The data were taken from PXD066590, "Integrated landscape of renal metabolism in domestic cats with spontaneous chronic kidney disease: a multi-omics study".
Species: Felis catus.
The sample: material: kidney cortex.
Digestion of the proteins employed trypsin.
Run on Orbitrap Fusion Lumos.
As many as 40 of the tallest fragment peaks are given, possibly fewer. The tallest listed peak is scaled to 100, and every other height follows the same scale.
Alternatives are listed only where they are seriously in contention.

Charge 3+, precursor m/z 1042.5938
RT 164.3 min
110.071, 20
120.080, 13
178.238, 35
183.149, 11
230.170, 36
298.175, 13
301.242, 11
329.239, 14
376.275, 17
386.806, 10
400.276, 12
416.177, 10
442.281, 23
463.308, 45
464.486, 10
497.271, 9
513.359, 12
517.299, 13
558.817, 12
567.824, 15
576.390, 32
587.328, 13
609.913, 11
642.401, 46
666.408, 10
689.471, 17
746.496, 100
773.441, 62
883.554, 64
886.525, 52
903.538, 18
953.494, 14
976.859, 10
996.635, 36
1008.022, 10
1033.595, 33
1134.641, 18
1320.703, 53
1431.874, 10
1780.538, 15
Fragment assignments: 376.275: y(1); 463.308: y(2); 576.390: y(3); 689.471: y(4); 746.496: y(5); 883.554: y(6); 442.281: y(6)²⁺; 996.635: y(7); 903.538: y(15)²⁺; 329.239: b(1); 400.276: b(2); 513.359: b(3); 642.401: b(4); 773.441: b(5); 886.525: b(6); 1033.595: b(7); 1134.641: b(8); 1320.703: b(10); 301.242: a(1); 298.175: internal-PIS; 416.177: internal-SAQE; 497.271: internal-PISAQ; 110.071: Imm-H; 120.080: Imm-F; 230.170: cleaved tag
Best match: (tmt)-VALEMLFTGEPISAQEALLHGLLSK(tmt) (prob. 99%)
Modifications: a TMT 6/10/11-plex tag on the N-terminus and a TMT 6/10/11-plex tag on K25 | Elemental formula: C137[13C]8H239N31[15N]2O40S | Error: -0.5 ppm | Species: Felis catus | Observed mass: 3124.760 Da | Order not shown by the fragments: G9-E10, P11-L18